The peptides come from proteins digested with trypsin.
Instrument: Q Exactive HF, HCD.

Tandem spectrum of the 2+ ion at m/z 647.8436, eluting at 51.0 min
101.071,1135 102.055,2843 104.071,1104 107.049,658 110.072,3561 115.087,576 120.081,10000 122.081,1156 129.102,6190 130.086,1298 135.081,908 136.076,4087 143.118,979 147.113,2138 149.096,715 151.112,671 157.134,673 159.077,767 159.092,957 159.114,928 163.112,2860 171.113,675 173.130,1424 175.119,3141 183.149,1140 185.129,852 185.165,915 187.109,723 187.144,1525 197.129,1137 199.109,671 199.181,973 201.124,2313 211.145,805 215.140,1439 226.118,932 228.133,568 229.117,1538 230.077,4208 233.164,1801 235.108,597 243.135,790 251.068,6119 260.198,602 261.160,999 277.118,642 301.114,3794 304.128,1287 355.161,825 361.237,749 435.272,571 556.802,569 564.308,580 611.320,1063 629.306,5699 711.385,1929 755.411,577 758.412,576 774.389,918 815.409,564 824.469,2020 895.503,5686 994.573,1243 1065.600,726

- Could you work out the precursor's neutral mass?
  A neutral mass of 1293.673 Da follows from (m/z − 1.00728) × 2.

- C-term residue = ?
  R = arginine.

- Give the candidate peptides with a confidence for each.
  DNAVAIFELFR - 0.99

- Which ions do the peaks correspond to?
  102.055 is imm. E; 120.081 is imm. F; 175.119 is y1; 230.077 is b2; 301.114 is b3; 435.272 is y3; 564.308 is y4; 711.385 is y5; 824.469 is y6; 895.503 is y7; 994.573 is y8; 1065.600 is y9

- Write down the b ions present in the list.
  b2 and b3.

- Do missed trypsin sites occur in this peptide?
  None present.